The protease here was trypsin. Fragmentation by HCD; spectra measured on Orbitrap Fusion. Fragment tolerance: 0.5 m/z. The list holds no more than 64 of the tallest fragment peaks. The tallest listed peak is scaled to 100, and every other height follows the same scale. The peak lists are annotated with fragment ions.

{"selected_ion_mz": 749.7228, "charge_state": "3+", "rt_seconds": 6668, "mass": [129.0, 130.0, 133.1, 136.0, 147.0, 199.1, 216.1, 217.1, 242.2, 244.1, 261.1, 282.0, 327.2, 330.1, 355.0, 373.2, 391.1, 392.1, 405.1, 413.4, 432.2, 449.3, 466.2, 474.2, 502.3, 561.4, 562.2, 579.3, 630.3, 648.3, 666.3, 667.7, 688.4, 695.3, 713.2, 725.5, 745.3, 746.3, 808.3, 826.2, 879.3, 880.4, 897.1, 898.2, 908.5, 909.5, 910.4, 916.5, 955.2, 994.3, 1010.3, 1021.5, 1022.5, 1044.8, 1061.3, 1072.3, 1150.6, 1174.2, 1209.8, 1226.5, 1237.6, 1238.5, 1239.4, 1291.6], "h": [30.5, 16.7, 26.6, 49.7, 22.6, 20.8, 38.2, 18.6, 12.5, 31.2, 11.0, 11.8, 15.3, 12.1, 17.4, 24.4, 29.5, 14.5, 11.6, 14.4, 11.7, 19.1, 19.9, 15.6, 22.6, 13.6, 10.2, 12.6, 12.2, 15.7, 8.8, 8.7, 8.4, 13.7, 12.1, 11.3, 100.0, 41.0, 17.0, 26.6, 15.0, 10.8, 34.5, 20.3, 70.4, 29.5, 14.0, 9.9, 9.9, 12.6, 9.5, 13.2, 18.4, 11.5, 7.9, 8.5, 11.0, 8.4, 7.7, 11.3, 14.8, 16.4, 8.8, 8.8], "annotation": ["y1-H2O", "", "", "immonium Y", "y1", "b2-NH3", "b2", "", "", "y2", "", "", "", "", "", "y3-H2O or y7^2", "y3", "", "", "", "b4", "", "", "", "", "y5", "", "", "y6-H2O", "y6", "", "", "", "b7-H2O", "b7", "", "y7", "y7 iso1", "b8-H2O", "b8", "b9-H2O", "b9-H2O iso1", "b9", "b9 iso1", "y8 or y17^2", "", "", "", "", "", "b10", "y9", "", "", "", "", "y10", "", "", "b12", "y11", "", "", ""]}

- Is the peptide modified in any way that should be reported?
  No, nothing to report.

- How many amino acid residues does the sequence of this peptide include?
  It has 21 residues.

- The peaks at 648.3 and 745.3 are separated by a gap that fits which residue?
  Spacing 97.0 -> proline (P), residue mass 97.1.

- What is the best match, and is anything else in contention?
  1) SQTDPPSIAISELYPSGIFPK [0.99]